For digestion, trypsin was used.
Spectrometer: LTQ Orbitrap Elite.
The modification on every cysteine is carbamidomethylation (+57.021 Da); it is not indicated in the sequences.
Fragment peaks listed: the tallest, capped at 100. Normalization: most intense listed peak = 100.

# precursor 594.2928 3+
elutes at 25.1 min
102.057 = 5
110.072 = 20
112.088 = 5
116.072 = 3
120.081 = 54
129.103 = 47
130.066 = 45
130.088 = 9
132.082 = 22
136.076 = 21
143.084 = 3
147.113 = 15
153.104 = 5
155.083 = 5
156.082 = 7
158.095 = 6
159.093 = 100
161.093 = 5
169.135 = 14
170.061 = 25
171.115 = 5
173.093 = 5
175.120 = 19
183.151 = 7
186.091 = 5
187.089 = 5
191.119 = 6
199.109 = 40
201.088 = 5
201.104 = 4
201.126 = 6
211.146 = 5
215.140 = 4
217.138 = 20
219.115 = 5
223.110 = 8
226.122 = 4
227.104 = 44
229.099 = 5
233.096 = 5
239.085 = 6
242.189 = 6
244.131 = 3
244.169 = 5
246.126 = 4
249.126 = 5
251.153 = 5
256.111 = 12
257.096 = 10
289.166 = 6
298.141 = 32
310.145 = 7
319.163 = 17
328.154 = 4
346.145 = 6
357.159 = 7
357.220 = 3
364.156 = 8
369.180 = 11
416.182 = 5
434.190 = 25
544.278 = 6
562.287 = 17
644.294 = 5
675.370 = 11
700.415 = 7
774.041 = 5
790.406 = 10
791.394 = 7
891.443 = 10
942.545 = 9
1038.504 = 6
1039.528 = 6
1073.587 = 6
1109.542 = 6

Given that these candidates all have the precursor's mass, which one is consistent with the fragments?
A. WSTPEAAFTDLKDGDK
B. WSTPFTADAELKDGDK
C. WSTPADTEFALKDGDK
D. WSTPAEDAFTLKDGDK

WSTPEAAFTDLKDGDK, choice A.

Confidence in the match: confident
Peak assignments: 102.06: imm E, 120.08: imm F, 129.10: y(1)-H2O+, 130.09: y(1)-NH3+, 147.11: y(1)+, 159.09: imm W, 244.13: y(2)-H2O+, 246.13: a(2)+, 256.11: b(2)-H2O+, 298.14: int PEA, 319.16: y(3)+, 328.15: int TPE, 357.16: b(3)-H2O+, 369.18: int PEAA, 416.18: y(4)-H2O+, 434.19: y(4)+, 544.28: y(5)-H2O+, 562.29: y(5)+, 675.37: y(6)+, 790.41: y(7)+, 891.44: y(8)+, 1038.50: y(9)+, 1109.54: y(10)+